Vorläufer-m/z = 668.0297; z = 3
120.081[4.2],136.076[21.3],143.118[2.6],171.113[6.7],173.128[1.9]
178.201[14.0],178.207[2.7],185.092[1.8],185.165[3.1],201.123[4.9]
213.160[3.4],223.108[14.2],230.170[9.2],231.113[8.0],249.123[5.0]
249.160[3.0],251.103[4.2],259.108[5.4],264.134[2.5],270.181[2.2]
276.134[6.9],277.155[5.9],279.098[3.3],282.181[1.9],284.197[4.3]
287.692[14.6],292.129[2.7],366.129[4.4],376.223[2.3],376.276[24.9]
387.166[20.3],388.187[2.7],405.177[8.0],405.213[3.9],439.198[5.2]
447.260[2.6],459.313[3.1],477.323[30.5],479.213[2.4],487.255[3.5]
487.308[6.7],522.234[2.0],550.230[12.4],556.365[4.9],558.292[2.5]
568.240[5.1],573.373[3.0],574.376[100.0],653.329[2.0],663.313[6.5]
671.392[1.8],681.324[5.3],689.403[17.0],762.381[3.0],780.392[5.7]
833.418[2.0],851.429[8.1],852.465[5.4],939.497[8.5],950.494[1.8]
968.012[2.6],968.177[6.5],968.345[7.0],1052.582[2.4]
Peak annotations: y1 at 376.276, y2 at 477.323, y3 at 574.376, y3^2+ at 287.692, y4 at 689.403, y5 at 852.465, y6 at 939.497, y7 at 1052.582, b3 at 405.177, b4 at 568.240, b5 at 681.324, b6 at 780.392, b7 at 851.429, b8 at 950.494, y2-H2O at 459.313, y3-H2O at 556.365, y4-H2O at 671.392, b2-H2O at 259.108, b3-H2O at 387.166, b4-H2O at 550.230, b5-H2O at 663.313, b6-H2O at 762.381, b7-H2O at 833.418, a2 at 249.123, a5 at 653.329, int. VA-CO at 143.118, int. VA at 171.113, int. LS-CO at 173.128, int. LV-CO at 185.165, int. LS at 201.123, int. LV at 213.160, int. SY-CO at 223.108, int. YL-CO at 249.160, int. SY at 251.103, int. QY-CO at 264.134, int. VAV at 270.181, int. FQ at 276.134, int. YL at 277.155, int. YD at 279.098, int. LVA at 284.197, int. QY at 292.129, int. SYD at 366.129, int. YLV at 376.223, int. QYL at 405.213, int. FQY at 439.198, int. YLVA at 447.260, int. LSYD at 479.213, imm. F at 120.081, imm. Y at 136.076, tag ion at 230.170
Proposed peptides:
1. EFQYLVAVLSYDPTK(+229.16), firm, 99%
Theoretical neutral mass: 2001.0662 Da; Mass error: +0.5 ppm; Matched intensity: 87%; Bonds covered: 12 of 14

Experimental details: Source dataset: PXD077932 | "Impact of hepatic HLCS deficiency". Derived from Mus musculus. Experimental condition: run type: fraction series; material: liver; genotype: Hlcs floxed; time: 24 h fasted; tmt mix: eGFP-injected control and iCre-injected Hlcs liver knockout; fraction: 8. enzyme=trypsin. The spectra come from Orbitrap Fusion Lumos, and fragmentation was by HCD.